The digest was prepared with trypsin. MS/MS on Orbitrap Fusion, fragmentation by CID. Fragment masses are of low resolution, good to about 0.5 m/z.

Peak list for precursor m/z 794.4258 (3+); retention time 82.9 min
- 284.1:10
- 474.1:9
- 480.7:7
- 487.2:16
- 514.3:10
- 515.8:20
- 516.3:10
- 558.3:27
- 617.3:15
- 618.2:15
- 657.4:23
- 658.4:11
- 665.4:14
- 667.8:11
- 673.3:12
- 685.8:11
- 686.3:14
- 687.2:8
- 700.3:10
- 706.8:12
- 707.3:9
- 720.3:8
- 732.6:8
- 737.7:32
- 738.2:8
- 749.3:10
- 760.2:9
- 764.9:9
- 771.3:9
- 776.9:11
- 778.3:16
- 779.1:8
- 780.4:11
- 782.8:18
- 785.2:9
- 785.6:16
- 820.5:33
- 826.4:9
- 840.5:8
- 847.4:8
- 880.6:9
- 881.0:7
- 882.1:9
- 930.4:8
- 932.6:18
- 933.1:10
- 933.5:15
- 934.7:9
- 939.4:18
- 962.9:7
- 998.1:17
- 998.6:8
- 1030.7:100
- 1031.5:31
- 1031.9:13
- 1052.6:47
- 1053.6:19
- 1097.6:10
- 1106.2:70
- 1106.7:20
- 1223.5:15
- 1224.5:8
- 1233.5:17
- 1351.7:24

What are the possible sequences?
{"AVSEMNGHLLGNKPLYVALAQR": "99%"}

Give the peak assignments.
y4 (487.2), y5 (558.3), y6 (657.4), y6 isotope (658.4), y12^2 (665.4), y20^3 (737.7), y7 (820.5), b8 (826.4), y15^2 (847.4), y17^2 (932.6), y8 (933.5), y8 isotope (934.7), b9 (939.4), y18^2 (998.1), y9 (1030.7), y9 isotope (1031.5), b10 (1052.6), b10 isotope (1053.6), y20^2 (1106.2), b12 (1223.5), b12 isotope (1224.5), b13 (1351.7)